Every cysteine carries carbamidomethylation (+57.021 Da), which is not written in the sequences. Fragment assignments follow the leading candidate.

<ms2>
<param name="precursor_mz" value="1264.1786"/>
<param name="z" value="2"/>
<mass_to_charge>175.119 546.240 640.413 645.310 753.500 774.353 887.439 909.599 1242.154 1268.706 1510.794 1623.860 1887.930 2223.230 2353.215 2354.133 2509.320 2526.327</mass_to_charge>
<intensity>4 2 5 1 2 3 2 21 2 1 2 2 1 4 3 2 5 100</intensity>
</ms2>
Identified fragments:
175.119	y(1) +R
640.413	y(6)
909.599	y(8) +LR
546.240	b(5)
645.310	b(6) +V
774.353	b(7) +E
887.439	b(8) +I
1887.930	b(16)
2353.215	b(21)
1268.706	y(11)-17
1510.794	y(13)-17
Putative peptide: TSDELVEIINQNFDLRPGVIVR, 90%
Elemental formula: C111H183N31O36 | Monoisotopic mass: 2526.3442 Da | Precursor error: -0.6 ppm | Explained intensity: 28% | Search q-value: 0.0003 | Order taken from the database: T1-L5, I9-D14, L15-R16, P17-V21

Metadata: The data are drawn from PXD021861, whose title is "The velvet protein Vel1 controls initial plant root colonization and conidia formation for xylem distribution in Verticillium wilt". The biological source of the sample is Verticillium dahliae JR2. The sample: strain: JR2; material: mycelium; medium: potato dextrose medium; time: 72 h growth; extract: GFP-Trap affinity pull-down. The digestion used trypsin. Instrument for these spectra: Q Exactive HF. Fragments with a clear isotope pattern were recalculated as singly charged ions.